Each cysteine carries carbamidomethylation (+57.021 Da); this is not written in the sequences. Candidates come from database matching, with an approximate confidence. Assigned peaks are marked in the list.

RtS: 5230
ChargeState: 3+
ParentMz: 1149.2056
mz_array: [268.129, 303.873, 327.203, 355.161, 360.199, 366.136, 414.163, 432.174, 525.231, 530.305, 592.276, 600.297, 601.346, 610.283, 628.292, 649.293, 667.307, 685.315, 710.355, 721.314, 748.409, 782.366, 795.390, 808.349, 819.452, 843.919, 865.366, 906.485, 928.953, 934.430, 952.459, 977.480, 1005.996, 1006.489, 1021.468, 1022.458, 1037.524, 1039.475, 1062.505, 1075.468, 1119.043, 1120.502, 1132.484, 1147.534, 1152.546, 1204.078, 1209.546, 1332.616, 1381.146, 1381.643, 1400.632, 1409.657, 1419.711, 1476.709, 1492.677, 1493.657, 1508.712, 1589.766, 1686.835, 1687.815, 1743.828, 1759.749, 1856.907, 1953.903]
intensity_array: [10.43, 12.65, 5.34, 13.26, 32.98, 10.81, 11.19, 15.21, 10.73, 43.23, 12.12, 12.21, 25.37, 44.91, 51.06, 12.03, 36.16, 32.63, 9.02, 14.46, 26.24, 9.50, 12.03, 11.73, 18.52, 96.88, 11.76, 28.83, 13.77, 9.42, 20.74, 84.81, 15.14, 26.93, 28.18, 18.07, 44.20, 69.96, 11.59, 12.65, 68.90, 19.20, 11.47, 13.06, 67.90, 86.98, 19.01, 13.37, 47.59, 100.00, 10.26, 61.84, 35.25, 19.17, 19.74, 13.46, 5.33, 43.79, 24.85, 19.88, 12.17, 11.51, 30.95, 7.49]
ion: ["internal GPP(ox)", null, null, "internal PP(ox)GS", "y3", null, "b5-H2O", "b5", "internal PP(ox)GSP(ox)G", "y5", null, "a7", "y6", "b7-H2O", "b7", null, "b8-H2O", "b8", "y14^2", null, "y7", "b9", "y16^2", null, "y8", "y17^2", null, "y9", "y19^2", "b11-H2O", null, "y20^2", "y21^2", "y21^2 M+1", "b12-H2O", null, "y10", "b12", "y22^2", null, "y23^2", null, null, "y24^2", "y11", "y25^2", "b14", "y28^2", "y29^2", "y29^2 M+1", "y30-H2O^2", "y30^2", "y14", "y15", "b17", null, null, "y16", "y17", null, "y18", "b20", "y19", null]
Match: SGETGPVGPP(ox)GSP(ox)GP(ox)P(ox)GPP(ox)GPP(ox)GPGIDMSAFAGLGQR (prob. 0.70); else something else (prob. 0.30)

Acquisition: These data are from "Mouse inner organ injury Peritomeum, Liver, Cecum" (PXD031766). The biological source of the sample is Mus musculus. Experimental condition: strain: C57BL/6J; genotype: wild type; material: peritoneum; site: distant wound; treatment: surface matrix labeling with NHS-biotin and distant injury; time: 24 hours post injury; extract: streptavidin pulldown of biotin-labeled matrix. Proteolytic enzyme: trypsin. Instrument: Q Exactive HF; fragmentation: HCD.